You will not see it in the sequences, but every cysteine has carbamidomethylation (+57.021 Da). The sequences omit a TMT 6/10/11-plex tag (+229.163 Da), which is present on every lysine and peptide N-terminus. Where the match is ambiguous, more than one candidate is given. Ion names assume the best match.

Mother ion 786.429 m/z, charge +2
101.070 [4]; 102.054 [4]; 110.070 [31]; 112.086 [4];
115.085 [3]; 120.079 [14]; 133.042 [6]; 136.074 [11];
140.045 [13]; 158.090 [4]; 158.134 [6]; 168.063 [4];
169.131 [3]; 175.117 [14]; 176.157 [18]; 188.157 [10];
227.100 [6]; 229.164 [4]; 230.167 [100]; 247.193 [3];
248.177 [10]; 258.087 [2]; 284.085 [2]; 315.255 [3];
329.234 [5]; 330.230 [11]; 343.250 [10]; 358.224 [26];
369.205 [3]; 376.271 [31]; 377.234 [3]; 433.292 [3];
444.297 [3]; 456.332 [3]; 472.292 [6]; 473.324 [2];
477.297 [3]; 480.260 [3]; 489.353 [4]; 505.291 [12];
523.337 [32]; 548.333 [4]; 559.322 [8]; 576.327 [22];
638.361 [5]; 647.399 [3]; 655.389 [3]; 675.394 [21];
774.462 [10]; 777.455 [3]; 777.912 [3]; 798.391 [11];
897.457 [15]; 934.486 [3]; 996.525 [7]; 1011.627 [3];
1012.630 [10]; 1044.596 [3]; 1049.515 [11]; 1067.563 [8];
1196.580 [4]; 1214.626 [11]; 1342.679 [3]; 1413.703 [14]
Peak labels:
ion	m/z
y1	376.271
y2	523.337
y3	638.361
y4	798.391
y5	897.457
y6	996.525
y7	1067.563
y8	1214.626
b1	358.224
b2	505.291
b3	576.327
b4	675.394
b5	774.462
b6	934.486
b7	1049.515
b8	1196.580
a1	330.230
a2	477.297
a3	548.333
a4	647.399
prec-17^2	777.912
immonium Q	101.070
immonium F	120.079
immonium C(cam)	133.042
cleaved tag	230.167
Shortlist:
#1 QFAVVCDFK 0.99
Modifications: only the fixed ones
Molecular formula: C67[13C]8H116N14[15N]2O18S
Theoretical neutral mass: 1570.8583 Da
Matched intensity: 61%
Bond coverage: 8 of 8
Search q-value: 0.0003
Protein match: PH domain-containing protein (NEMVEDRAFT_v1g6605, A7TAW8)
Residues: 33-41
Organism: Nematostella vectensis
Stretches of unproven order: none

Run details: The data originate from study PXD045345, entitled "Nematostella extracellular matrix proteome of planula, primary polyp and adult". organism=Nematostella vectensis. Sample conditions: material: decellularized mesoglea (extracellular matrix). The enzyme used for digestion was trypsin. The spectra were recorded on Q Exactive.